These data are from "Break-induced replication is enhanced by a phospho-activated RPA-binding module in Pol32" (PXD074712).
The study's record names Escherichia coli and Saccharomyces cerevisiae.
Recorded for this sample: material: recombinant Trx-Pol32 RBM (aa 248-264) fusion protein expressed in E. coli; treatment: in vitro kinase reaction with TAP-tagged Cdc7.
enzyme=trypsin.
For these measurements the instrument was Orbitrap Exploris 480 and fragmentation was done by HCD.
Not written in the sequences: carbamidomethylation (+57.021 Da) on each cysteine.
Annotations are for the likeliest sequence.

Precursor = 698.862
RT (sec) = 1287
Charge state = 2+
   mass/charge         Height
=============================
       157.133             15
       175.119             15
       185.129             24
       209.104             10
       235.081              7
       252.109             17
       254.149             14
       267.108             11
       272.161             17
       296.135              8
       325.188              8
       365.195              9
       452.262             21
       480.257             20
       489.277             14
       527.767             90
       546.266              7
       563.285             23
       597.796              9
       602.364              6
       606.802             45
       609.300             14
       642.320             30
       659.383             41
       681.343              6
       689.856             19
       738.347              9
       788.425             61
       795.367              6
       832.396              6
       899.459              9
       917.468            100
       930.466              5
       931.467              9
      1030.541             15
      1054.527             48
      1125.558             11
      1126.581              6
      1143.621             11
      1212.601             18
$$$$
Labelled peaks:
157.13	a2
175.12	y1
185.13	b2
209.10	AH internal
254.15	b3-H2O
267.11	HE internal
272.16	b3
296.14	SAH internal
325.19	b4-H2O
452.26	a5
480.26	b5
489.28	y4
527.77	y9²⁺
563.29	y10²⁺
597.80	y11-H2O²⁺
602.36	y5
606.80	y11²⁺
609.30	b6
642.32	y12²⁺
659.38	y6
689.86	precursor-H2O²⁺
738.35	b7
788.43	y7
795.37	b8
899.46	y8-H2O
917.47	y8
1054.53	y9
1125.56	y10
1212.60	y11
Peptide call: LASAHEEGLSNLR (99%)
Mods: none; Elemental formula: C58H97N19O21; Matched intensity: 88%; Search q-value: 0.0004; Protein: tRNA (guanine-N(7)-)-methyltransferase (trmB, P0A8I6); Measured neutral mass: 1395.709 Da; Specificity: one end was not made by the enzyme; Stretches of unproven order: S10-L12